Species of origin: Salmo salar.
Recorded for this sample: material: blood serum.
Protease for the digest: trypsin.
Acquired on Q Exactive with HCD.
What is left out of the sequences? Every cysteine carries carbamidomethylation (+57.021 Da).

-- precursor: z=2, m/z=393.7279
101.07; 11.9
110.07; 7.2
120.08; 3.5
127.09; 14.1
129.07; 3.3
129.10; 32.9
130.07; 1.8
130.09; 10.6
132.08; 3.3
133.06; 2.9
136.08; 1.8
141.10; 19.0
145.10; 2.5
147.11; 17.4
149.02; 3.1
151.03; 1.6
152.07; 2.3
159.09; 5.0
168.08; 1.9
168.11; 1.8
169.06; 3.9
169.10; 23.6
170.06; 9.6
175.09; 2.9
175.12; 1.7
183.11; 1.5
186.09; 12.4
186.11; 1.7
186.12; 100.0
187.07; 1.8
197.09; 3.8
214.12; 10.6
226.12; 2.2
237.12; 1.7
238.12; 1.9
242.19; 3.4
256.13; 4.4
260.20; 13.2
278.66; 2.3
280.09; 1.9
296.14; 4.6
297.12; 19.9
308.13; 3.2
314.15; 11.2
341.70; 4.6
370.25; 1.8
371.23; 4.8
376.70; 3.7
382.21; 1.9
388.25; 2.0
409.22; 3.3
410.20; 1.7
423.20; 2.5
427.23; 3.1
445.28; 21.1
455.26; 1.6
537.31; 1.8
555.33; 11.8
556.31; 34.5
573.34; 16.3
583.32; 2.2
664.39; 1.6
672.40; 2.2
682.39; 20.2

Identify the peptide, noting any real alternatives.
NVQGQLK
Estimated probability: 0.99
Competing matches: none

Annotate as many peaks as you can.
- imm(Q), 101.07
- y1-H2O, 129.10
- y1-NH3, 130.09
- y1, 147.11
- internal QG, 186.09
- a2, 186.12
- b2-NH3, 197.09
- b2, 214.12
- y2-H2O, 242.19
- y2, 260.20
- y5-NH3++, 278.66
- internal QGQ, 314.15
- y3-H2O, 370.25
- y3-NH3, 371.23
- y3, 388.25
- internal QGQL, 427.23
- y4, 445.28
- y5-NH3, 556.31
- y5, 573.34
- y6, 672.40

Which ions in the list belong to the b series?
b2.

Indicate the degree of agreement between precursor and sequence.
m/z (calc) = 393.7271; error = +2.2 ppm.